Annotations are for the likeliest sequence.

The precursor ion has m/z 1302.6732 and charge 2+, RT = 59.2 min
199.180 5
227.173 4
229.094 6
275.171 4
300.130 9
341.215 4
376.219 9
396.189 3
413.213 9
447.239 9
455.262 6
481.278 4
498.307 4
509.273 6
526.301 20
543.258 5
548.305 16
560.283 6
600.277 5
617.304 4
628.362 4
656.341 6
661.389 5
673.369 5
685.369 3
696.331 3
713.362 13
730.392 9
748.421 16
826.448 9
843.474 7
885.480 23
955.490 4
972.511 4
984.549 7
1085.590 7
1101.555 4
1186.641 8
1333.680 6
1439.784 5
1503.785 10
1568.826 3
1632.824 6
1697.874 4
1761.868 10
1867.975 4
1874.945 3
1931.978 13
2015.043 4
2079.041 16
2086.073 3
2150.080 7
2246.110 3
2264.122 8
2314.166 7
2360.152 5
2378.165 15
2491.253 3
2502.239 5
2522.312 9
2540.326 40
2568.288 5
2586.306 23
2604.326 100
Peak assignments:
- a2, 199.180
- b2, 227.173
- int NN, 229.094
- y2, 275.171
- int NNA, 300.130
- b3, 341.215
- y3, 376.219
- int INNA, 413.213
- b4, 455.262
- a5, 498.307
- b5-17, 509.273
- b5, 526.301
- y5, 548.305
- b6-17, 656.341
- y6, 661.389
- b6, 673.369
- b7-17, 713.362
- b7, 730.392
- y7, 748.421
- b8-17, 826.448
- b8, 843.474
- y8, 885.480
- b9-17, 955.490
- b9, 972.511
- y9, 984.549
- y10, 1085.590
- b10, 1101.555
- y11, 1186.641
- y12, 1333.680
- y14-64, 1439.784
- y14, 1503.785
- y15-64, 1568.826
- y15, 1632.824
- y16-64, 1697.874
- y16, 1761.868
- y18-64, 1867.975
- y17, 1874.945
- y18, 1931.978
- y19-64, 2015.043
- y19, 2079.041
- y20-64, 2086.073
- y20, 2150.080
- y21-18, 2246.110
- y21, 2264.122
- y22-64, 2314.166
- y22-18, 2360.152
- y22, 2378.165
- y23, 2491.253
- precursor, 2604.326
Assignment: IINNAFGIEEGLM[Oxidation]TTVHSITATQK (prob. 0.99)
PTMs: oxidation on M13; Chemical formula: C113H186N30O38S; Calculated mass: 2603.3265 Da; Share of listed intensity explained: 78%; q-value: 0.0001; Precursor neutral mass: 2603.332 Da; Order taken from the database: G11-L12, T20-A21, Q23-K24

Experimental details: Proteolysis was carried out with trypsin.